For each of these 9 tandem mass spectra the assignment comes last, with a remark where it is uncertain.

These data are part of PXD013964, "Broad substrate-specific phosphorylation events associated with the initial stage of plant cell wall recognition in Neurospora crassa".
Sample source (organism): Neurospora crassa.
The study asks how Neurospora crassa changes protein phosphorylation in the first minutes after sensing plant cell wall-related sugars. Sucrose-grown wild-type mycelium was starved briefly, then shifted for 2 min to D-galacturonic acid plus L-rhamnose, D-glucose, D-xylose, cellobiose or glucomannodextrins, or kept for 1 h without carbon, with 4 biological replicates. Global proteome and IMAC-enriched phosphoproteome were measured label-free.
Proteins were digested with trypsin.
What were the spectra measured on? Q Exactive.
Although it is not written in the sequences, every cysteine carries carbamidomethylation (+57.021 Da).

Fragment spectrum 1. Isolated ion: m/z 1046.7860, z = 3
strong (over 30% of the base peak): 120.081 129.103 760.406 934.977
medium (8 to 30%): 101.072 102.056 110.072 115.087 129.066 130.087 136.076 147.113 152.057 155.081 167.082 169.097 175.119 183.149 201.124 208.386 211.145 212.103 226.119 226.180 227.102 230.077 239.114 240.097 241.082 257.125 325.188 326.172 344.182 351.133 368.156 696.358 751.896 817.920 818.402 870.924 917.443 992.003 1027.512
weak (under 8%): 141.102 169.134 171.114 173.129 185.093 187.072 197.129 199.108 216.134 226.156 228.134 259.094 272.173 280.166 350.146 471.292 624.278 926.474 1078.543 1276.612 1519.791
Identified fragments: 147.113 [y1 +K] | 1519.791 [y13] | 760.406 [y13^2+] | 817.920 [y14^2+ +D] | 934.977 [y16^2+ +PH] | 992.003 [y17^2+ +N] | 1027.512 [y18^2+ +A] | 230.077 [b2 +DN] | 129.103 [y1-H2O] | 130.087 [y1-NH3] | 751.896 [y13-NH3^2+] | 926.474 [y16-NH3^2+] | 350.146 [int(PHD)] | 102.056 [E immonium] | 110.072 [H immonium] | 120.081 [F immonium] | 136.076 [Y immonium]
Ranked matches: {"DNAGS(ph)GGEDTTANPHDPSTSSRPYRPPFK": "more likely than not", "DNAGSGGEDTT(ph)ANPHDPSTSSRPYRPPFK": "less likely", "DNAGSGGEDT(ph)TANPHDPSTSSRPYRPPFK": "less likely"}
Too few site-determining ions to place the modification firmly.
Measured neutral mass: 3137.336 Da

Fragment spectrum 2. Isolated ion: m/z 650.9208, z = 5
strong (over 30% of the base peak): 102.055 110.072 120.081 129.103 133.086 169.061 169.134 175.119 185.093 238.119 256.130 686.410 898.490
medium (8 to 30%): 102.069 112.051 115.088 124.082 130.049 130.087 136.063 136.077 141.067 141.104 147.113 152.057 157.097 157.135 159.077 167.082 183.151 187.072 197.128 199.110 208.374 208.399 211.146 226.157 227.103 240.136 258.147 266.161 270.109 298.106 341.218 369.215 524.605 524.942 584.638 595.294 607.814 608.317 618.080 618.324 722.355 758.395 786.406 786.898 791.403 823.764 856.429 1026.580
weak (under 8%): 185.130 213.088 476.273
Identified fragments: 147.113 [y1 +K] | 476.273 [y4 +SLE] | 686.410 [y6 +PL] | 898.490 [y8 +PD] | 1026.580 [y9 +K] | 187.072 [b2 +EG] | 129.103 [y1-H2O] | 130.087 [y1-NH3] | 258.147 [y2-H2O] | 169.061 [b2-H2O] | 298.106 [b3-H2O] | 102.055 [a1] | 159.077 [a2] | 110.072 [H immonium]
Ranked matches: {"EGEPS(ph)ALPVSSHGGSTKGDTIHKPDPLSLEK": "less likely", "EGEPSALPVSS(ph)HGGSTKGDTIHKPDPLSLEK": "less likely", "EGEPSALPVS(ph)SHGGSTKGDTIHKPDPLSLEK": "less likely", "EGEPSALPVSSHGGS(ph)TKGDTIHKPDPLSLEK": "less likely"}
Too few site-determining ions to place the modification firmly.
Measured neutral mass: 3249.568 Da

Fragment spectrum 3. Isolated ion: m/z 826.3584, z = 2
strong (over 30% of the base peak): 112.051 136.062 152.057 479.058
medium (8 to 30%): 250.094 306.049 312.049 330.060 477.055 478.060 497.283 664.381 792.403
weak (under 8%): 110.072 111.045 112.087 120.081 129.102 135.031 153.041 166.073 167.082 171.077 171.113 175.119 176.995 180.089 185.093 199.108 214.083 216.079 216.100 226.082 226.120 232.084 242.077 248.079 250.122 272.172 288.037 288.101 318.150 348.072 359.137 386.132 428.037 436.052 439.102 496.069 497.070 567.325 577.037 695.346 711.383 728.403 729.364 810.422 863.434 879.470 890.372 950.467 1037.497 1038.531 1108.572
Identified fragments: 175.119 [y1 +R] | 272.172 [y2 +P] | 567.325 [y5 +PPT] | 664.381 [y6 +P] | 879.470 [y8 +SQ] | 1108.572 [y10 +QT] | 288.101 [b3-H3PO4] | 359.137 [b4-H3PO4] | 439.102 [b4-H2O] | 890.372 [b9-H3PO4] | 112.087 [R-NH3 immonium]
Ranked matches: {"S(ph)MSASQTSQPPPTPR": "about even", "SMS(ph)ASQTSQPPPTPR": "less likely", "SMSAS(ph)QTSQPPPTPR": "less likely"}
Too few site-determining ions to place the modification firmly.
Measured neutral mass: 1650.702 Da

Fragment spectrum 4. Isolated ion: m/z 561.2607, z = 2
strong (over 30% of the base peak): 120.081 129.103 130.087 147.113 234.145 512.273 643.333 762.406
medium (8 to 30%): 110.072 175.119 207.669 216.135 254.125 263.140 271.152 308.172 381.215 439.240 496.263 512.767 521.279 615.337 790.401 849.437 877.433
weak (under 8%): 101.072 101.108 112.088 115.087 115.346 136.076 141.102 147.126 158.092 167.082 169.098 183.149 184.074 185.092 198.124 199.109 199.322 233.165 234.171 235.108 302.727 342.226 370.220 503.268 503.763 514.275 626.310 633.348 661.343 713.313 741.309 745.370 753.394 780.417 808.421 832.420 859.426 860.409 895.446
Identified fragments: 147.113 [y1 +K] | 234.145 [y2 +S] | 381.215 [y3 +F] | 271.152 [b2 +NR] | 370.220 [b3 +V] | 741.309 [b6 +S(ph)GF] | 129.103 [y1-H2O] | 130.087 [y1-NH3] | 216.135 [y2-H2O] | 753.394 [y7-H3PO4] | 254.125 [b2-NH3] | 439.240 [b4-H3PO4] | 496.263 [b5-H3PO4] | 643.333 [b6-H3PO4] | 790.401 [b7-H3PO4] | 877.433 [b8-H3PO4] | 342.226 [a3] | 713.313 [a6] | 512.273 [precursor-H3PO4^2+] | 235.108 [int(FS)] | 101.108 [K immonium] | 112.088 [R-NH3 immonium] | 120.081 [F immonium]
Ranked matches: {"NRVS(ph)GFFSK": "almost certain"}
Intensity explained: 64% | Cleavages seen: 5 of 8 | Measured neutral mass: 1120.507 Da

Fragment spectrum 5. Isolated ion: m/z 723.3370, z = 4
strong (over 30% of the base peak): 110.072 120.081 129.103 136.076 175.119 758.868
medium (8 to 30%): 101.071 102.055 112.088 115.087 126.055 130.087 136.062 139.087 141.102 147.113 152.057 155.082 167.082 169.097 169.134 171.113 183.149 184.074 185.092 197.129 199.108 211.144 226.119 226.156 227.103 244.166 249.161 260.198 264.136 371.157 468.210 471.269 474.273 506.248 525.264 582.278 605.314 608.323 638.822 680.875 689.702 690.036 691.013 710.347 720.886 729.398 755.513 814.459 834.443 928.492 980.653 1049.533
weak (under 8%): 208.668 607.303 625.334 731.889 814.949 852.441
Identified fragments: 175.119 [y1 +R] | 471.269 [y4 +PAQ] | 608.323 [y5 +H] | 1049.533 [y9] | 525.264 [y9^2+] | 710.347 [y13^2+] | 758.868 [y14^2+ +P] | 506.248 [y14^3+] | 582.278 [b11-H3PO4^2+] | 638.822 [b12-H3PO4^2+] | 371.157 [int(PSGE)] | 468.210 [int(PPSGE)] | 101.071 [Q immonium] | 102.055 [E immonium] | 110.072 [H immonium] | 112.088 [R-NH3 immonium]
Ranked matches: {"RKPGEDDAQS(ph)PLPPSGEPWSAHPAQR": "highly likely"}
Intensity explained: 31% | Cleavages seen: 6 of 25 | Measured neutral mass: 2889.319 Da

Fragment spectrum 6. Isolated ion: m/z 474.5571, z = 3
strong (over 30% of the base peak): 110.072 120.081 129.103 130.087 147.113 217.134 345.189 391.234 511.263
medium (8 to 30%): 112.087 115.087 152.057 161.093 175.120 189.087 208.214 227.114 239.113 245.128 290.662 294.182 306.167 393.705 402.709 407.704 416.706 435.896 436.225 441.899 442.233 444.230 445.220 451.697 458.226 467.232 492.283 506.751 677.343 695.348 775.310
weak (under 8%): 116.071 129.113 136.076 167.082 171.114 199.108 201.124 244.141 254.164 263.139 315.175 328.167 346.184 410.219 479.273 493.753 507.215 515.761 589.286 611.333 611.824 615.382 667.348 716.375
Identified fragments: 147.113 [y1 +K] | 294.182 [y2 +F] | 391.234 [y3 +P] | 492.283 [y4 +T] | 315.175 [y5^2+ +H] | 716.375 [y6 +S] | 189.087 [b2 +TS] | 345.189 [b3 +R] | 129.103 [y1-H2O] | 130.087 [y1-NH3] | 611.333 [y5-H2O] | 306.167 [y5-H2O^2+] | 611.824 [y11-H3PO4^2+] | 511.263 [b5-H3PO4] | 695.348 [b7-H3PO4] | 775.310 [b7-H2O] | 416.706 [b8-H3PO4^2+] | 467.232 [b9-H3PO4^2+] | 507.215 [b9-H2O^2+] | 515.761 [b10-H3PO4^2+] | 161.093 [a2] | 441.899 [precursor-H3PO4^3+] | 171.114 [int(TP-CO)] | 199.108 [int(TP)] | 217.134 [int(PF-CO)] | 239.113 [int(HT)] | 244.141 [int(SR)] | 245.128 [int(PF)] | 254.164 [int(RP)] | 110.072 [H immonium] | 112.087 [R-NH3 immonium] | 120.081 [F immonium] | 129.113 [R immonium] | 442.233 [precursor-H3PO4^3+ iso1]
Ranked matches: {"TSRPS(ph)PSHTPFK": "almost certain"}
Intensity explained: 73% | Cleavages seen: 8 of 11 | Measured neutral mass: 1420.649 Da

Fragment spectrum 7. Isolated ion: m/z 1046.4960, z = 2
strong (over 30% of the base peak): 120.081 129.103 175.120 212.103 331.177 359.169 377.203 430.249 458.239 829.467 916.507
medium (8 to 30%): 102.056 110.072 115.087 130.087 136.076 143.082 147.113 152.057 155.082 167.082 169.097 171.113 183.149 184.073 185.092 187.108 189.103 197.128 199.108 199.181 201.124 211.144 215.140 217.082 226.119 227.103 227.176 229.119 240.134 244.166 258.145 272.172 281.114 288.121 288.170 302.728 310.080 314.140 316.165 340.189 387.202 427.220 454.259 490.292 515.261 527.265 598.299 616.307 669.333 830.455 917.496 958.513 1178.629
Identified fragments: 147.113 [y1 +K] | 377.203 [y3 +TE] | 490.292 [y4 +L] | 829.467 [y7 +PEL] | 916.507 [y8 +S] | 1178.629 [y10 +YV] | 143.082 [b2 +AA] | 310.080 [b3 +S(ph)] | 129.103 [y1-H2O] | 130.087 [y1-NH3] | 258.145 [y2-H2O] | 212.103 [b3-H3PO4] | 359.169 [b4-H3PO4] | 458.239 [b5-H3PO4] | 515.261 [b6-H3PO4] | 616.307 [b7-H3PO4] | 115.087 [a2] | 340.189 [int(PEL)] | 427.220 [int(SPEL)] | 102.056 [E immonium] | 120.081 [F immonium] | 136.076 [Y immonium]
Ranked matches: {"AAS(ph)FVGTAEYVSPELLTEK": "almost certain"}
Intensity explained: 47% | Cleavages seen: 8 of 18 | Measured neutral mass: 2090.977 Da

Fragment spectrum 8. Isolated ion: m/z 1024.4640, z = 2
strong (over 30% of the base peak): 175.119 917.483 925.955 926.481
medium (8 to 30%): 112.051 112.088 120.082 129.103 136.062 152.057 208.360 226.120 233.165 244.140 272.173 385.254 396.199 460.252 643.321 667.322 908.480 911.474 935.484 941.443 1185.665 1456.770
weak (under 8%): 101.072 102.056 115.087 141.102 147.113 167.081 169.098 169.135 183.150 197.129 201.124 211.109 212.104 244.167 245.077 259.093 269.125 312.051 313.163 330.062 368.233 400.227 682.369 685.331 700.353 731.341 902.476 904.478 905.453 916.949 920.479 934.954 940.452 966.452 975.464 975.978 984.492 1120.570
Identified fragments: 175.119 [y1 +R] | 385.254 [y3 +PI] | 1185.665 [y11] | 1456.770 [y14 +GVD] | 244.140 [b2 +RS] | 368.233 [y3-NH3] | 313.163 [b3-H3PO4] | 975.464 [precursor-H3PO4^2+] | 101.072 [Q immonium] | 112.088 [R-NH3 immonium]
Ranked matches: {"RSS(ph)T(ph)GVDGQTVNTTVPIR": "about even", "RS(ph)ST(ph)GVDGQTVNTTVPIR": "less likely"}
Too few site-determining ions to place the modification firmly.
Measured neutral mass: 2046.913 Da

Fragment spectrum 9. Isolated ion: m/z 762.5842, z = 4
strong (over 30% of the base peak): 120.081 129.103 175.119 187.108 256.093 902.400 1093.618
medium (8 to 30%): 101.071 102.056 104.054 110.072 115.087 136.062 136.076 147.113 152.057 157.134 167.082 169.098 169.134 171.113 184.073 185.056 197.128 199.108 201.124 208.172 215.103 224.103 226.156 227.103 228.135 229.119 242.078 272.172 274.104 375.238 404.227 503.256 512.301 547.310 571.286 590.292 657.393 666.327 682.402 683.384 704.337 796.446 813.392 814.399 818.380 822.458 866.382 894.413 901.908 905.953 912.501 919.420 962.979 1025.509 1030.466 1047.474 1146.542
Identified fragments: 175.119 [y1 +R] | 375.238 [y3 +TV] | 512.301 [y4 +H] | 682.402 [y6 +GL] | 228.135 [y6^3+] | 796.446 [y7 +N] | 1093.618 [y10 +PTV] | 547.310 [y10^2+] | 683.384 [y13^2+ +GSK] | 905.953 [y18^2+] | 962.979 [y19^2+ +N] | 215.103 [b2 +DV] | 187.108 [a2] | 256.093 [int(SDA-H2O)] | 274.104 [int(SDA)] | 102.056 [E immonium] | 110.072 [H immonium]
Ranked matches: {"DVDDDS(ph)GPELNGSDADGSKPTVNGLHTVR": "highly likely"}
Intensity explained: 32% | Cleavages seen: 10 of 28 | Measured neutral mass: 3046.308 Da